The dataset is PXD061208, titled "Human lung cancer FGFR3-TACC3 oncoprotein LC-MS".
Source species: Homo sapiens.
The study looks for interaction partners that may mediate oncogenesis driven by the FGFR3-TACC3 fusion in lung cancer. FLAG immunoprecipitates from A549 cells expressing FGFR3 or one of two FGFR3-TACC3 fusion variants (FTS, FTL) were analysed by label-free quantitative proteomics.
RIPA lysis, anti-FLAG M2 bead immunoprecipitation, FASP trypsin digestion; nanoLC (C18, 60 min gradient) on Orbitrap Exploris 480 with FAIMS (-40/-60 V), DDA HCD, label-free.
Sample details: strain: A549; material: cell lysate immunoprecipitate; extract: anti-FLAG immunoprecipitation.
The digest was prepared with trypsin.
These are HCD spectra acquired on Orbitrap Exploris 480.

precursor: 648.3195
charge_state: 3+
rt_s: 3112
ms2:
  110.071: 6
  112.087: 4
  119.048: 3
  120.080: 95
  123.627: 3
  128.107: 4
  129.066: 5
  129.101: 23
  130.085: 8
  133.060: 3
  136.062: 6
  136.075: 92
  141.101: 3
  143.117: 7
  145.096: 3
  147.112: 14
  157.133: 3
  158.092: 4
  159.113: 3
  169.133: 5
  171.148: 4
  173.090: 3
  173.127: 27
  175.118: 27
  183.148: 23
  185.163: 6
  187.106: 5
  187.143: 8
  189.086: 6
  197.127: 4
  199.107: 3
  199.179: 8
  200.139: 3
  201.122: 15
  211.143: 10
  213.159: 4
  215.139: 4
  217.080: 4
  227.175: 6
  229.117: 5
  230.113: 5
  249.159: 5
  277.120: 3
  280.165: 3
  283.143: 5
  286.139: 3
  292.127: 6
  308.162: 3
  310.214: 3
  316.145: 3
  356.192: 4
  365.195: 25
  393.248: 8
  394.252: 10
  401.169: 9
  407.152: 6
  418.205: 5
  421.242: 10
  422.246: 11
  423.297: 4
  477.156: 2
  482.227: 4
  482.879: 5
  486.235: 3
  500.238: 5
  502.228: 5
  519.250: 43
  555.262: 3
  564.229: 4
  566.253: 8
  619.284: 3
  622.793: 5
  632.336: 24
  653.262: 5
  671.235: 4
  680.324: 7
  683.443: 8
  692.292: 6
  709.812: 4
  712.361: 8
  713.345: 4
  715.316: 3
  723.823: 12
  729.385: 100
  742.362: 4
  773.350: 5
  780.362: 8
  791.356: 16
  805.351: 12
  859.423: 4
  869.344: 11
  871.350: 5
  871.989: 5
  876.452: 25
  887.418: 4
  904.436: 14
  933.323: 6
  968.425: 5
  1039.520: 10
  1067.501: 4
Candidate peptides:
  VN[Deamidated]GIDYQLYFPITQDR [confident, 99%]
Formula: C89H131N21O28
Calculated monoisotopic mass: 1941.9472 Da
Precursor mass error: -5.4 ppm
Bonds covered: 9 of 15
Source protein: Small ribosomal subunit protein uS9m (MRPS9, P82933)
Organism: Homo sapiens
Order taken from the database: V1-D5, Y6-Q7, Q14-D15
Peak annotations: 175.118 is y1+ +R | 418.205 is y3+ +QD | 519.250 is y4+ +T | 632.336 is y5+ +I | 729.385 is y6+ +P | 365.195 is y6++ | 876.452 is y7+ +F | 1039.520 is y8+ +Y | 500.238 is b5+ | 791.356 is b7+ +YQ | 904.436 is b8+ +L | 1067.501 is b9+ +Y | 158.092 is y1-NH3+ | 502.228 is y4-NH3+ | 308.162 is y5-NH3++ | 712.361 is y6-NH3+ | 356.192 is y6-H2O++ | 859.423 is y7-NH3+ | 482.227 is b5-H2O+ | 773.350 is b7-H2O+ | 887.418 is b8-NH3+ | 187.106 is a2+ | 183.148 is int(PI-CO) | 187.143 is int(IT-CO) | 197.127 is int(IT-H2O) | 201.122 is int(ID-CO) | 211.143 is int(PI) | 215.139 is int(IT) | 229.117 is int(ID) | 230.113 is int(TQ) | 286.139 is int(N[Deamidated]GI) | 292.127 is int(YQ) | 407.152 is int(DYQ) | 112.087 is R-NH3 immonium | 120.080 is F immonium | 136.075 is Y immonium